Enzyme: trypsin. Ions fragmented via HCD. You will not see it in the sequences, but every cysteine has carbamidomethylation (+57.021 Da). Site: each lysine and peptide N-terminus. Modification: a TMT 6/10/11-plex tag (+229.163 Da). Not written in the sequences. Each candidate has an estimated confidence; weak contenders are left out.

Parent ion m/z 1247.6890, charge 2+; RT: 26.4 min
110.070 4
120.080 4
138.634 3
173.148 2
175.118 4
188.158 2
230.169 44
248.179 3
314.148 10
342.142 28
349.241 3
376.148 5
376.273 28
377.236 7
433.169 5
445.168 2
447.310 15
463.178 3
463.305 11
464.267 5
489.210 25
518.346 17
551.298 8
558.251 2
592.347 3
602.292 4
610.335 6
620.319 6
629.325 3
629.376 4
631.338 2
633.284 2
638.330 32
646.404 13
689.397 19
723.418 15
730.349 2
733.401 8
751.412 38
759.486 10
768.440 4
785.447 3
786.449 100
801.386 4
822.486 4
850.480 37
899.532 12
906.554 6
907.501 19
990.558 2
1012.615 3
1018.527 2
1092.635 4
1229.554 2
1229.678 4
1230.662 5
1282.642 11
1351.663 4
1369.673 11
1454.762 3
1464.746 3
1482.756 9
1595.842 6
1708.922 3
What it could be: {"FSSSIVGPYDSIILPPESK": "99%"}
Chemical formula: C110[13C]8H186N22[15N]2O34
Calculated monoisotopic mass: 2493.3772 Da
Mass error: -5.5 ppm
Bond coverage: 16 of 18
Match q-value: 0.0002
Identified fragments: 120.080: imm F; 230.169: tag ion; 349.241: a1; 376.148: int PYD; 376.273: y1; 377.236: b1; 433.169: int GPYD; 463.178: int PYDS; 463.305: y2; 464.267: b2; 551.298: b3; 592.347: y3; 610.335: a4; 620.319: b4-H2O; 638.330: b4; 689.397: y4; 723.418: a5; 733.401: b5-H2O; 751.412: b5; 768.440: y5-H2O; 786.449: y5; 822.486: a6; 850.480: b6; 899.532: y6; 907.501: b7; 1012.615: y7; 1282.642: b10; 1351.663: b11-H2O; 1369.673: b11; 1454.762: a12; 1464.746: b12-H2O; 1482.756: b12; 1595.842: b13; 1708.922: b14